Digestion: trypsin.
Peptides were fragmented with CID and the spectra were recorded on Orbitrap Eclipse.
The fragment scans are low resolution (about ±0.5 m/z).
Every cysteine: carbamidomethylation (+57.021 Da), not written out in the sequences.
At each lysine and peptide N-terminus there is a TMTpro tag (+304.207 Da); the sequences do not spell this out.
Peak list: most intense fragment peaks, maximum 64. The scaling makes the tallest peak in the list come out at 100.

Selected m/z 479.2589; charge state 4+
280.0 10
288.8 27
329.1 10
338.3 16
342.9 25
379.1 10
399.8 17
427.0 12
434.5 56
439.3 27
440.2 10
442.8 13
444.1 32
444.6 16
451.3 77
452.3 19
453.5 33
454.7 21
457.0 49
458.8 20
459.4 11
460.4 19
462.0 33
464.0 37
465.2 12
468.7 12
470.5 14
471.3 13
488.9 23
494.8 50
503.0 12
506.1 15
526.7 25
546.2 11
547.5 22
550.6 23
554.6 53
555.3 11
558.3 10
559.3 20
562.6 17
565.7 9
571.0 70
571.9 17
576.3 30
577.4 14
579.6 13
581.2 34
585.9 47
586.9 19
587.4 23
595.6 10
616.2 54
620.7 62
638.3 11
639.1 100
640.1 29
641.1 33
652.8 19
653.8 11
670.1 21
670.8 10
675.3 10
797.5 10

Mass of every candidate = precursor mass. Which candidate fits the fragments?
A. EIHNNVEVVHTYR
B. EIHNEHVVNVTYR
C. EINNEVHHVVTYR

EIHNNVEVVHTYR, labeled A. Series b and y, matched ions: 18 for A, 13 for B and 11 for C.

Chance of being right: 0.99
Fragment assignments: 338.3 = y2, 342.9 = b3^2, 434.5 = b1, 439.3 = y3, 440.2 = y3 iso1, 457.0 = b5^2 or y11^3, 547.5 = b2, 571.0 = b7^2, 576.3 = y4, 577.4 = y4 iso1, 616.2 = y10^2, 620.7 = b8^2, 670.1 = b9^2, 675.3 = y5